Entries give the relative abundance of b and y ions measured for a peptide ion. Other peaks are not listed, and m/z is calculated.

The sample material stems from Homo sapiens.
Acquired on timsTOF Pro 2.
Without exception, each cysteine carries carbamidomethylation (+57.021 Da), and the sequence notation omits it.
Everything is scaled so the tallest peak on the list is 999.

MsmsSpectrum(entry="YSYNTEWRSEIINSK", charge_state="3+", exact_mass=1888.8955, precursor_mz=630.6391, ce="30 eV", peak_list=[(234.1448,868,"y2+"),(251.1026,820,"b2+"),(348.1877,511,"y3+"),(461.2718,345,"y4+"),(473.7694,547,"y8++"),(528.2089,678,"b4+"),(566.8091,262,"y9++"),(574.3559,119,"y5+"),(631.3304,476,"y10++"),(681.8542,155,"y11++"),(715.3228,690,"b11++"),(738.8757,654,"y12++"),(790.4305,274,"y7+"),(820.4073,833,"y13++"),(863.9234,999,"y14++")])

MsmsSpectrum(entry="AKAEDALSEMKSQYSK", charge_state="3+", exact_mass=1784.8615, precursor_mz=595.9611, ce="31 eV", peak_list=[(234.1448,485,"y2+"),(370.7005,219,"y6++"),(400.2191,238,"b4+"),(500.7420,352,"y8++"),(515.2460,105,"b5+"),(525.2667,105,"y4+"),(544.2581,999,"y9++"),(586.2831,276,"b6+"),(600.8001,247,"y10++"),(612.2988,542,"y5+"),(631.3083,609,"b12++"),(636.3187,523,"y11++"),(693.8321,95,"y12++"),(695.3376,209,"b13++"),(699.3672,409,"b7+"),(740.3937,295,"y6+"),(793.8719,495,"y14++"),(871.4342,314,"y7+"),(1046.4823,95,"b10+"),(1087.5088,419,"y9+"),(1200.5929,124,"y10+"),(1271.6300,428,"y11+"),(1386.6570,485,"y12+"),(1389.6678,200,"b13+")])

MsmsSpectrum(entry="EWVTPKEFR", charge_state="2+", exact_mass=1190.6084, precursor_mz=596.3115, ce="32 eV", peak_list=[(316.1292,340,"b2+"),(322.1874,168,"y2+"),(415.1976,43,"b3+"),(451.2299,183,"y3+"),(579.3250,118,"y4+"),(676.3777,999,"y5+"),(777.4254,523,"y6+"),(876.4938,79,"y7+"),(1062.5731,43,"y8+")])